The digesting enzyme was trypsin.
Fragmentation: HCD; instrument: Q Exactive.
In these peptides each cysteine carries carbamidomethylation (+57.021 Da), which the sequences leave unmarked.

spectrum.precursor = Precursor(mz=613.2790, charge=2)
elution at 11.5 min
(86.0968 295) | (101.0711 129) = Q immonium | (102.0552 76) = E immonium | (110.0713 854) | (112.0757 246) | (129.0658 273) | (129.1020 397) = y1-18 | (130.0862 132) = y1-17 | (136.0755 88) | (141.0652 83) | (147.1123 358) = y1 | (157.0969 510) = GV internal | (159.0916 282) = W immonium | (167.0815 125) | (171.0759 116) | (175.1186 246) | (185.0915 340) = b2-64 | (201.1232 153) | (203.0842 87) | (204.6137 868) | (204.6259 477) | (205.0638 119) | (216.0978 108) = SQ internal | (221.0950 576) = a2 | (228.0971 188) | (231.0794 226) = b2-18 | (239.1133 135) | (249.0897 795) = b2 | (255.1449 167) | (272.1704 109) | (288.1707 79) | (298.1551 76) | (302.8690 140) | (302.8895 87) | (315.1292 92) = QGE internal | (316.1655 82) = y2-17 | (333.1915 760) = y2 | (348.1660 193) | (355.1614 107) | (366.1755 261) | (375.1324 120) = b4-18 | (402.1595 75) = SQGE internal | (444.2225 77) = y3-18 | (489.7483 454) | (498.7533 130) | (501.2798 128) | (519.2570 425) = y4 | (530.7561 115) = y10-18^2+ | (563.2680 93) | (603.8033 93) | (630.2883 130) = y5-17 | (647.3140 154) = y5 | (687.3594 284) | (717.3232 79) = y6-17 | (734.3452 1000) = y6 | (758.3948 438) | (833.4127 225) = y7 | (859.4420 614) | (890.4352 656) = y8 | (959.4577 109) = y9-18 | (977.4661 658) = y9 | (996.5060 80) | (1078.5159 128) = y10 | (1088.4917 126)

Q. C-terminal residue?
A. Lysine, symbol K.

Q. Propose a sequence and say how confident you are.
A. M[+15.9949]TSGVSQGEWK, probability 0.99

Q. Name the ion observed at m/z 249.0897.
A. The signal at m/z 249.0897 is annotated b2: the first 2 residues (MT), charge 1+.

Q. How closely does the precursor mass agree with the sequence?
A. Error -0.8 ppm vs. calculated m/z 613.2795.

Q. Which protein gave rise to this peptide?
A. Trinucleotide repeat-containing gene 6B protein (Tnrc6b, Q8BKI2), residues 539 to 549.